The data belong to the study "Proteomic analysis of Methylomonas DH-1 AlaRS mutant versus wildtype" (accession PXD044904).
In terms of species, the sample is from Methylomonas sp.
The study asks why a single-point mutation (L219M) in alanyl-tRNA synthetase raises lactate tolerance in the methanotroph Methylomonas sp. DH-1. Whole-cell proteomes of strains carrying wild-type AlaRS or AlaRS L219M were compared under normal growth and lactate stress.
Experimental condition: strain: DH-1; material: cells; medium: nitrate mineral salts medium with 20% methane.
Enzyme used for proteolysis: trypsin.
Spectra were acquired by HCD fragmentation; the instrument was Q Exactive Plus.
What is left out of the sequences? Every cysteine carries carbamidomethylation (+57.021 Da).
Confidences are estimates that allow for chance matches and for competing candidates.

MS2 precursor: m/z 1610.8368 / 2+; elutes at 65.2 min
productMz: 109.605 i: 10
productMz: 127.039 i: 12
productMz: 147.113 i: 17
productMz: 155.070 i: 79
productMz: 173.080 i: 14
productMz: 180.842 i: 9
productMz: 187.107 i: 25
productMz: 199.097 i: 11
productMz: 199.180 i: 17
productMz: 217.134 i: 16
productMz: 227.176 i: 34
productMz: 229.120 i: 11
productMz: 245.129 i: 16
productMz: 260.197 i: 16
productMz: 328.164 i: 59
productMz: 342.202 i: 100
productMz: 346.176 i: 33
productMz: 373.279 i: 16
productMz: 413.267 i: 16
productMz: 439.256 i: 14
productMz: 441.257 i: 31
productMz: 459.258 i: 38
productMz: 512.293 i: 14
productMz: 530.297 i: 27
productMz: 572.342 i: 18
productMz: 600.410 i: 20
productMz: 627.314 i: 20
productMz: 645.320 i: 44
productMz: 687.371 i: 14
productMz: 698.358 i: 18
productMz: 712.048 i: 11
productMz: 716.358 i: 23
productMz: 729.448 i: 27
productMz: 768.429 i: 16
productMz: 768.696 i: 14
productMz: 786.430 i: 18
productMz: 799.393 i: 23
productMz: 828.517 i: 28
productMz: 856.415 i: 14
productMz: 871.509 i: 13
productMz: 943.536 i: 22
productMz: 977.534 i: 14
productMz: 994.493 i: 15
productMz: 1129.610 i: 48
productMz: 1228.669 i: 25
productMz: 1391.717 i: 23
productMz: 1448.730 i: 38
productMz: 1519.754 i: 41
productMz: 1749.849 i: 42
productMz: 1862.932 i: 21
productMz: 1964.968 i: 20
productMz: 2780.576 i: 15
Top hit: LLDVPFTIADATTLTEAGYVGEDVENIILK, high, 90%
Chemical formula: C146H234N32O49
Precursor mass error: -6.6 ppm
Share of listed intensity explained: 49%
Bonds covered: 13 of 29
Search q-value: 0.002
Precursor neutral mass: 3219.659 Da
Peaks accounted for: 147.113 (y1), 199.180 (a2), 227.176 (b2), 260.197 (y2), 328.164 (int(PFT-H2O)), 342.202 (b3), 346.176 (int(PFT)), 373.279 (y3), 459.258 (int(PFTI)), 530.297 (int(PFTIA)), 600.410 (y5), 645.320 (int(PFTIAD)), 729.448 (y6), 768.429 (b7-H2O), 786.430 (b7), 828.517 (y7), 943.536 (y8), 1129.610 (y10), 1228.669 (y11), 1391.717 (y12)